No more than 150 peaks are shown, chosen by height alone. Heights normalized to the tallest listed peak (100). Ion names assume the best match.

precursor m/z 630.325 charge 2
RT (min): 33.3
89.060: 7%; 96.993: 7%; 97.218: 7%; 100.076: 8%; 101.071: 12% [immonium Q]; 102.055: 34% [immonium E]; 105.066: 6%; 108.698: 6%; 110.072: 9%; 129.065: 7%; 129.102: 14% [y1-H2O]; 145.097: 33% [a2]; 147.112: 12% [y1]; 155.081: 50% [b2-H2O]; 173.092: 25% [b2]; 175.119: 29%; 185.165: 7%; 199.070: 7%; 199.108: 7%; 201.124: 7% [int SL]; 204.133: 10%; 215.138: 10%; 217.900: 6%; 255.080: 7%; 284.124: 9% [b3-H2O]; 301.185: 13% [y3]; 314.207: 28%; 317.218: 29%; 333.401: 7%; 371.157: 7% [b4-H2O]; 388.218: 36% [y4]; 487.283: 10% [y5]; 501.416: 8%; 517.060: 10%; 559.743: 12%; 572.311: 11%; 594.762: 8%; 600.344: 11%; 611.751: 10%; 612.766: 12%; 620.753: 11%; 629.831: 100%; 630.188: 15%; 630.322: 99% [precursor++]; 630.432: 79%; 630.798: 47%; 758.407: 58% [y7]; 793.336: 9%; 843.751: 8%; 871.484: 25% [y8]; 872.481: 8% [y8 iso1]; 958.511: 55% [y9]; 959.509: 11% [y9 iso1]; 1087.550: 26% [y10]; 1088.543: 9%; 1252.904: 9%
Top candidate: ATESLQE(+14.02)VSGPK (fairly high)
Modified residues: methylation on E7; Calculated mass: 1258.6405 Da; Share of listed intensity explained: 49%; Bond coverage: 8 of 11; Protein match: Oxidation resistance protein 1 (Oxr1, Q4KMM3); Species: Mus musculus; Order not shown by the fragments: A1-T2, Q6-E7, G10-P11

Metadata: Source species: Mus musculus. Recorded for this sample: medium: heavy lysine (13C6-lysine) diet. Proteins were cut into peptides with trypsin. Instrument: Q Exactive, HCD.